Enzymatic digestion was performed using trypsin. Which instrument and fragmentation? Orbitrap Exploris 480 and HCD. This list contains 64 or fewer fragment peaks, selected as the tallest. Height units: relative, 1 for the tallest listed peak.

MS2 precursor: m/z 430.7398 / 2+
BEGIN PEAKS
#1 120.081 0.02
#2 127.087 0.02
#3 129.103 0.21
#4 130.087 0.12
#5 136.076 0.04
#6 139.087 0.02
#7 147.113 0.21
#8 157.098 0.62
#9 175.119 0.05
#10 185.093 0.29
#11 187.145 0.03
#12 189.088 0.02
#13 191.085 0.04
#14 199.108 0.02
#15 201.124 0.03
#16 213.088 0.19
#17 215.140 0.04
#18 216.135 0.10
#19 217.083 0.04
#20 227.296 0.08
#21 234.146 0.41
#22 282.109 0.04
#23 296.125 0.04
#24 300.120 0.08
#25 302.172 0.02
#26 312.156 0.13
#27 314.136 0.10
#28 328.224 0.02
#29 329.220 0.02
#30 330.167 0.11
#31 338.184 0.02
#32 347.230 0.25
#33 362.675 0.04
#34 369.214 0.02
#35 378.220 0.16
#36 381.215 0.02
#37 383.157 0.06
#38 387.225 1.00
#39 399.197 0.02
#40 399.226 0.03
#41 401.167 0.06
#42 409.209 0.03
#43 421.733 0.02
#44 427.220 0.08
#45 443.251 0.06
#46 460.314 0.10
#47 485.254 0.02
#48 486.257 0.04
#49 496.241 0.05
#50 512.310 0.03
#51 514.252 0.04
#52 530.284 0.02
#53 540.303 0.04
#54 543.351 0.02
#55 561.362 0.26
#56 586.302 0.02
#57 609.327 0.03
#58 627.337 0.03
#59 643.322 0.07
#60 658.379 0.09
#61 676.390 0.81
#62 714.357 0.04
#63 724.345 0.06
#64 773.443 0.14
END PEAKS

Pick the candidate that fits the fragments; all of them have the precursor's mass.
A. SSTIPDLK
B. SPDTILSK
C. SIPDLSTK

Result: B, SPDTILSK.

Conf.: almost certain
Identified fragments:
  129.10 y1-H2O
  130.09 y1-NH3
  147.11 y1
  157.10 a2
  185.09 b2
  187.15 internal TI-CO
  189.09 internal DT-CO
  201.12 internal LS
  213.09 internal PD
  215.14 internal TI
  216.14 y2-H2O
  217.08 internal DT
  234.15 y2
  282.11 b3-H2O
  296.13 internal PDT-H2O
  300.12 b3
  312.16 internal DTI-H2O
  314.14 internal PDT
  328.22 internal TIL
  329.22 y3-H2O
  330.17 internal DTI
  347.23 y3
  378.22 y7-H2O++
  383.16 b4-H2O
  387.23 y7++
  401.17 b4
  421.73 prec-H2O++
  427.22 internal PDTI
  443.25 internal DTIL
  460.31 y4
  486.26 a5
  496.24 b5-H2O
  514.25 b5
  540.30 internal PDTIL
  543.35 y5-H2O
  561.36 y5
  609.33 b6-H2O
  627.34 b6
  658.38 y6-H2O
  676.39 y6
  773.44 y7